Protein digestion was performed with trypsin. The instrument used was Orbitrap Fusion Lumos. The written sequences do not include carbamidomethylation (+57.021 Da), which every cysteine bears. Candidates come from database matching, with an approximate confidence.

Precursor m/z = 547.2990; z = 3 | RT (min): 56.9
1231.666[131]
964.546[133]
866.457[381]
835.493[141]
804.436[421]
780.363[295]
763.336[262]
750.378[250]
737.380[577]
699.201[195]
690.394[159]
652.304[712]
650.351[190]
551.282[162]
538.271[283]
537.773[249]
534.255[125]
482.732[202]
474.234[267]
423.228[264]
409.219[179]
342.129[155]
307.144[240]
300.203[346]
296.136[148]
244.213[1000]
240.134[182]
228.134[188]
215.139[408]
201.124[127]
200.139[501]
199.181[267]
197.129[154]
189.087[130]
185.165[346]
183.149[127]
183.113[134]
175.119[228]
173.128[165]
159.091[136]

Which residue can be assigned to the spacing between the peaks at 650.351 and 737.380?
The step is 87.029; serine (S) has residue mass 87.032 and matches it.

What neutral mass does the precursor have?
1638.875 Da, the result of (m/z minus 1.00728) times 3.

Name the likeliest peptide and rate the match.
ISAHPLANVSVQFEK
Confidence: 0.99

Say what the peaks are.
mz,ion
737.380,y6
804.436,b8
423.228,y3
650.351,y5
409.219,b4
173.128,a2
551.282,y4
690.394,b7
296.136,internal SAH
183.113,b2-H2O
1231.666,y11
201.124,b2
534.255,y4-NH3